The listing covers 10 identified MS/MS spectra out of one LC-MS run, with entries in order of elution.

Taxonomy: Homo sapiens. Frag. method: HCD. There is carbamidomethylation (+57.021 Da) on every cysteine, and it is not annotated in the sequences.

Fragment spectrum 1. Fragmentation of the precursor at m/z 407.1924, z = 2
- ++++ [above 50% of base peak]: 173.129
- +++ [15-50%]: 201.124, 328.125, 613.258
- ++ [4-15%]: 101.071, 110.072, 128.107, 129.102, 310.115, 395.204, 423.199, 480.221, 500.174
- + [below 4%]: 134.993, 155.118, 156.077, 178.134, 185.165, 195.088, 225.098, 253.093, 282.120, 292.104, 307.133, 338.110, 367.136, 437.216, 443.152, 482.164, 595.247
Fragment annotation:
328.125 → y3 +HGD
443.152 → y4 +D
500.174 → y5 +G
613.258 → y6 +I
307.133 → y6^2
201.124 → b2 +TV
310.115 → y3-H2O
482.164 → y5-H2O
595.247 → y6-H2O
173.129 → a2
195.088 → internal HG
225.098 → internal DH-CO
253.093 → internal DH
367.136 → internal GDHG
423.199 → internal IGDH
110.072 → immonium H
Best hit: TVIGDHGD
Match probability: 98%
Explained intensity: 84%
From protein: Liver carboxylesterase 1 (CES1, P23141)
Species: Homo sapiens
Neutral mass: 812.370 Da

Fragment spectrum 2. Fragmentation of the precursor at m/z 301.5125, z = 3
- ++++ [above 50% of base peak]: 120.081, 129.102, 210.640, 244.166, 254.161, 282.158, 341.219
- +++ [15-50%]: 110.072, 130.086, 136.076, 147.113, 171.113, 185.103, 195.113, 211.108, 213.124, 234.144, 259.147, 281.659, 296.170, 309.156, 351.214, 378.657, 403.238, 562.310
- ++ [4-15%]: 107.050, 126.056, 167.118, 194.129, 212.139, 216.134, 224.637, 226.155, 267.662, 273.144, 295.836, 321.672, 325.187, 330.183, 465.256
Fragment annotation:
147.113 → y1 +K
244.166 → y2 +P
341.219 → y3 +P
171.113 → y3^2
325.187 → y6^2 +PPN
403.238 → y7^2 +R
254.161 → b2 +PR
351.214 → b3 +P
224.637 → b4^2 +P
562.310 → b5 +N
281.659 → b5^2
330.183 → b6^2 +P
129.102 → y1-H2O
130.086 → y1-NH3
226.155 → y2-H2O
273.144 → b5-NH3^2
321.672 → b6-NH3^2
295.836 → precursor-NH3^3
167.118 → internal PP-CO
195.113 → internal PP
309.156 → internal PPN
465.256 → internal RPPN
Best hit: PRPPNPPK
Match probability: 99%
Explained intensity: 62%
From protein: CD99 antigen (CD99, P14209)
Species: Homo sapiens
Neutral mass: 901.516 Da

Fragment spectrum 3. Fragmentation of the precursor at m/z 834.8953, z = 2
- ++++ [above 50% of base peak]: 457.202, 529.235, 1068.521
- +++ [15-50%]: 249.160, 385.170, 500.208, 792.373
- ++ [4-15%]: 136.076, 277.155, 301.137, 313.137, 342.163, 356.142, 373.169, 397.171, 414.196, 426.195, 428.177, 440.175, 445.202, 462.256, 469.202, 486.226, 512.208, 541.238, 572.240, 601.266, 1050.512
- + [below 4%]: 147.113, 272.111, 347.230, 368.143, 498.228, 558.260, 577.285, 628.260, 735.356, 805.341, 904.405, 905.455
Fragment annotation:
147.113 → y1 +K
347.230 → y3 +TV
462.256 → y4 +D
577.285 → y5 +D
735.356 → y7 +GT
792.373 → y8 +G
905.455 → y9 +L
1068.521 → y10 +Y
1050.512 → y10-H2O
136.076 → immonium Y
Best hit: (+42.01)-EATEKYLGGTDDTVK
Match probability: 90%
Explained intensity: 34%
From protein: Liver carboxylesterase 1 (CES1, P23141)
Species: Homo sapiens
Neutral mass: 1667.776 Da

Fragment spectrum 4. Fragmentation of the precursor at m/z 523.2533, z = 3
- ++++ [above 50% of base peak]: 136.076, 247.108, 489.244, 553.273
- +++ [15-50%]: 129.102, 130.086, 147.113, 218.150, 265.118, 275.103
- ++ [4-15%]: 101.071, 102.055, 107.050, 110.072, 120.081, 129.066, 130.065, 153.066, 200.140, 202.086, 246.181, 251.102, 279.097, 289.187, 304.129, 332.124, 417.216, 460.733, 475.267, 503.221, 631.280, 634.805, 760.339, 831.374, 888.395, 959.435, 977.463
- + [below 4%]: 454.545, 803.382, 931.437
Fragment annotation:
147.113 → y1 +K
218.150 → y2 +A
289.187 → y3 +A
475.267 → y4 +W
417.216 → y7^2 +SRD
460.733 → y8^2 +S
489.244 → y9^2 +G
553.273 → y11^2 +GA
634.805 → y12^2 +Y
129.102 → y1-H2O
130.086 → y1-NH3
200.140 → y2-H2O
101.071 → internal GA-CO
129.066 → internal GA
102.055 → immonium E
136.076 → immonium Y
Best hit: (+42.01)-KEYGAGSSRDWAAK
Match probability: 90%
Explained intensity: 58%
From protein: Cytoplasmic aconitate hydratase (ACO1, P21399)
Species: Homo sapiens
Neutral mass: 1566.738 Da

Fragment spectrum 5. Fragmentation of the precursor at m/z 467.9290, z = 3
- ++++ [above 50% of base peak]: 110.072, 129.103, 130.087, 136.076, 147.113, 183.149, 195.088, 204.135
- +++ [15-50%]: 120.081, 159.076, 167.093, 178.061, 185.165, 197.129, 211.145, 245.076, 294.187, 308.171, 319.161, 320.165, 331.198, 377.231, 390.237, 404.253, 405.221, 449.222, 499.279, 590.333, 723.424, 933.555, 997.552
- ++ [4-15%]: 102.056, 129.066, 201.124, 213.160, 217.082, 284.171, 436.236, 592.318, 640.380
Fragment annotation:
147.113 → y1 +K
390.237 → y4 +SGV
640.380 → y6 +HL
997.552 → y9 +PIM(+15.99)
499.279 → y9^2
211.145 → b2 +PI
405.221 → b4 +GH
129.103 → y1-H2O
130.087 → y1-NH3
933.555 → y9-CH4SO
183.149 → a2
377.231 → a4
308.171 → internal IGH
110.072 → immonium H
Best hit: PIGHPIM(+15.99)HLSGVK
Match probability: 90%
Explained intensity: 47%
From protein: Aldehyde oxidase (AOX1, Q06278)
Species: Homo sapiens
Neutral mass: 1400.765 Da

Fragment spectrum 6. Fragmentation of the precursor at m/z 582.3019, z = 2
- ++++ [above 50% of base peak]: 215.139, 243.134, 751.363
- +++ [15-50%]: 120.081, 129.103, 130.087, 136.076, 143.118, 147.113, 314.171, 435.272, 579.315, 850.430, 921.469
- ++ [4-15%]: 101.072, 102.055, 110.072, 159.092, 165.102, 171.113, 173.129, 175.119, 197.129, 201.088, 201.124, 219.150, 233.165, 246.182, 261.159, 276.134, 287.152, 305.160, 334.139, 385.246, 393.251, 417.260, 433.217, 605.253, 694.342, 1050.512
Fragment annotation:
147.113 → y1 +K
246.182 → y2 +V
393.251 → y3 +F
579.315 → y5 +GE
694.342 → y6 +D
751.363 → y7 +G
850.430 → y8 +V
921.469 → y9 +A
1050.512 → y10 +E
243.134 → b2 +LE
314.171 → b3 +A
129.103 → y1-H2O
130.087 → y1-NH3
215.139 → a2
143.118 → internal AV-CO
171.113 → internal AV
201.088 → internal EA
334.139 → internal GEF
102.055 → immonium E
120.081 → immonium F
Best hit: LEAVGDGEFVK
Match probability: 99%
Explained intensity: 77%
From protein: Phosphoenolpyruvate carboxykinase, cytosolic [GTP] (PCK1, P35558)
Species: Homo sapiens
Neutral mass: 1162.589 Da

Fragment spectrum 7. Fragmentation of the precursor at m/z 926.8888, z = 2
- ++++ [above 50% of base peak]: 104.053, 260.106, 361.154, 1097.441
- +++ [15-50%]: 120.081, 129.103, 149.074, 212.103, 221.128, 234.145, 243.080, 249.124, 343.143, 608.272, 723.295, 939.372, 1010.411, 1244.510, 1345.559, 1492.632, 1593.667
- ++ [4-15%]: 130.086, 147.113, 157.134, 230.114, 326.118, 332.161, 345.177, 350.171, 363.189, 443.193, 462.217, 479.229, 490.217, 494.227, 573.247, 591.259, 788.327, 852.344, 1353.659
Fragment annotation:
147.113 → y1 +K
234.145 → y2 +S
363.189 → y3 +E
494.227 → y4 +M
608.272 → y5 +N
723.295 → y6 +D
852.344 → y7 +E
939.372 → y8 +S
1010.411 → y9 +A
1097.441 → y10 +S
1244.510 → y11 +F
1345.559 → y12 +T
1492.632 → y13 +F
1593.667 → y14 +T
260.106 → b2 +MQ
361.154 → b3 +T
129.103 → y1-H2O
130.086 → y1-NH3
345.177 → y3-H2O
243.080 → b2-NH3
343.143 → b3-H2O
490.217 → b4-H2O
591.259 → b5-H2O
212.103 → internal QT-H2O
221.128 → internal TF-CO
230.114 → internal QT
249.124 → internal TF
332.161 → internal TFT-H2O
350.171 → internal TFT
104.053 → immonium M
120.081 → immonium F
Best hit: MQTFTFSASEDNMESK
Match probability: 99%
Explained intensity: 87%
From protein: S-methylmethionine--homocysteine S-methyltransferase BHMT2 (BHMT2, Q9H2M3)
Species: Homo sapiens
Neutral mass: 1851.763 Da

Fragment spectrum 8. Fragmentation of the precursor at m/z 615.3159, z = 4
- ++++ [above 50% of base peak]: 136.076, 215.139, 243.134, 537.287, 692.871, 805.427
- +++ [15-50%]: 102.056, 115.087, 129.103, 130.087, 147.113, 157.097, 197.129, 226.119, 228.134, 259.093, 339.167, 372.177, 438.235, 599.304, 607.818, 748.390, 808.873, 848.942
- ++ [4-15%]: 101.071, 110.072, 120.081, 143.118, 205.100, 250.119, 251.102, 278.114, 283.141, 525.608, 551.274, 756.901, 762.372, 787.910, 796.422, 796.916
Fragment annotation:
147.113 → y1 +K
438.235 → y3 +QY
551.274 → y9^2
607.818 → y10^2 +L
692.871 → y12^2 +GI
756.901 → y13^2 +Q
805.427 → y14^2 +P
537.287 → y14^3
848.942 → y15^2 +S
243.134 → b2 +IE
372.177 → b3 +E
599.304 → b5 +LN
762.372 → b6 +Y
129.103 → y1-H2O
130.087 → y1-NH3
748.390 → y13-NH3^2
796.422 → y14-H2O^2
796.916 → y14-NH3^2
215.139 → a2
226.119 → internal PQ
228.134 → internal LN
250.119 → internal NY-CO
251.102 → internal YS
259.093 → internal EE
278.114 → internal NY
283.141 → internal PQG
101.071 → immonium Q
102.056 → immonium E
110.072 → immonium H
136.076 → immonium Y
Best hit: IEELNYSPQGILHTRGPDQYK
Match probability: 99%
Explained intensity: 86%
From protein: Aldehyde oxidase (AOX1, Q06278)
Species: Homo sapiens
Neutral mass: 2457.234 Da

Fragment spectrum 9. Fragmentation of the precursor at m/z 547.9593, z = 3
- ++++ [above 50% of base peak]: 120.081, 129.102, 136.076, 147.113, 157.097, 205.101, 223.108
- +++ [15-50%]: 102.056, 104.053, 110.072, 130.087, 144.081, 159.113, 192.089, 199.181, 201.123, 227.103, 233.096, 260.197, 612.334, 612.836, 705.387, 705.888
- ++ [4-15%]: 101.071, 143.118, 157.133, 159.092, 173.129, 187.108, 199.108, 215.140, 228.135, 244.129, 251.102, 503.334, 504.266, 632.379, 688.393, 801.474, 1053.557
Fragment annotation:
147.113 → y1 +K
260.197 → y2 +I
504.266 → y4 +DE
688.393 → y6 +AL
801.474 → y7 +L
1053.557 → y9 +DH
612.334 → y11^2 +GI
705.387 → y13^2 +SV
233.096 → b2 +TM
129.102 → y1-H2O
130.087 → y1-NH3
205.101 → a2
244.129 → internal SVG
102.056 → immonium E
104.053 → immonium M
110.072 → immonium H
612.836 → y11^2 isotope
705.888 → y13^2 isotope
Best hit: TMSVGIDHLALDEIK
Match probability: 99%
Explained intensity: 49%
From protein: Glyoxylate reductase/hydroxypyruvate reductase (GRHPR, Q9UBQ7)
Species: Homo sapiens
Neutral mass: 1640.856 Da

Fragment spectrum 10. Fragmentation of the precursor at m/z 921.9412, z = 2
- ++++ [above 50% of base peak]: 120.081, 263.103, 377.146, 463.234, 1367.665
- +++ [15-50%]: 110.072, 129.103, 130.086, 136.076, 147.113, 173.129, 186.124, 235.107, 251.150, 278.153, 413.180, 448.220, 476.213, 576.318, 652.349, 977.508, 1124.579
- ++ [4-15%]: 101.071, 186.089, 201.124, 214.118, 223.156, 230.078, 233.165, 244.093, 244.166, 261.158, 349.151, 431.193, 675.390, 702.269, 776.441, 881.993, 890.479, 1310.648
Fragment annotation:
147.113 → y1 +K
278.153 → y2 +M
463.234 → y4 +GQ
576.318 → y5 +I
675.390 → y6 +V
776.441 → y7 +T
890.479 → y8 +N
977.508 → y9 +S
1124.579 → y10 +F
1310.648 → y12 +GE
1367.665 → y13 +G
263.103 → b2 +FD
377.146 → b3 +N
476.213 → b4 +V
129.103 → y1-H2O
130.086 → y1-NH3
702.269 → b7-NH3
235.107 → a2
349.151 → a3
448.220 → a4
173.129 → internal TV-CO
186.089 → internal GQ
186.124 → internal NV-CO
201.124 → internal TV
214.118 → internal NV
230.078 → internal DN
244.093 → internal GGE
101.071 → immonium Q
120.081 → immonium F
Best hit: FDNVGGEFSNTVIGQMK
Match probability: 99%
Explained intensity: 85%
From protein: Prostaglandin reductase 1 (PTGR1, Q14914)
Species: Homo sapiens
Neutral mass: 1841.868 Da